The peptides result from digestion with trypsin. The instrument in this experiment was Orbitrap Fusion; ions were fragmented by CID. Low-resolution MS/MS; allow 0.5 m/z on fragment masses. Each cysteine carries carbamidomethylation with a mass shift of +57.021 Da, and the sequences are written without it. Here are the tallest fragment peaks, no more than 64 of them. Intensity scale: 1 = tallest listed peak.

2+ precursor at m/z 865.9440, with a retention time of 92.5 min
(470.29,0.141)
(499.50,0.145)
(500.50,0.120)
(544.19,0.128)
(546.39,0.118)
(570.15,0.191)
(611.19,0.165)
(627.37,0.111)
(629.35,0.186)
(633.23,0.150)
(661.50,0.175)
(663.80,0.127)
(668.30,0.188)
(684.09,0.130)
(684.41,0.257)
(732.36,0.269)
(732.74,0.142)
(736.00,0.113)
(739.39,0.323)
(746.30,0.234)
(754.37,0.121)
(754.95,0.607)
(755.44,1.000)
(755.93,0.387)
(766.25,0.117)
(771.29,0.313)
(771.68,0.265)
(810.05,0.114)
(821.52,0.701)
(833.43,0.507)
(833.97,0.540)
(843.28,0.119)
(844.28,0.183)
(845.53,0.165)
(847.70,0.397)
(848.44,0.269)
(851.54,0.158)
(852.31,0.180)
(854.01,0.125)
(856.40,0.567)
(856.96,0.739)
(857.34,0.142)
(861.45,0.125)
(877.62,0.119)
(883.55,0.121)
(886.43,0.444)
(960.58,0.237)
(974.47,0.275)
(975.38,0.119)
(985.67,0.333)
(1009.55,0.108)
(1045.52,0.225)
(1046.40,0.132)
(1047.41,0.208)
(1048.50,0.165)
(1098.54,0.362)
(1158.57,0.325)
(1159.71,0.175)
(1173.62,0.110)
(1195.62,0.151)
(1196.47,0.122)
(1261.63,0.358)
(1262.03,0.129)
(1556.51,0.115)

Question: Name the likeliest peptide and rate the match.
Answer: {"LPCVYLVDSGGANLPR": "99%"}

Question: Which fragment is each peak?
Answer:
b(4) 470.29
y(4) 499.50
y(5) 570.15
y(6) 627.37
b(5) 633.23
y(7) 684.41
b(6) 746.30
y(8)-NH3 754.37
y(8) 771.29
parent-H2O++ 856.96
y(9) 886.43
b(8) 960.58
y(10) 985.67
b(9) 1047.41
b(9) M+1 1048.50
y(11) 1098.54
y(12) 1261.63

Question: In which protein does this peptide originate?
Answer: methylcrotonoyl-CoA carboxylase (AB1Y20_015338, A0AB34JWH3), residues 168 to 183.

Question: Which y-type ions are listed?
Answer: y4, y5, y6, y7, y8, y9, y10, y11 and y12.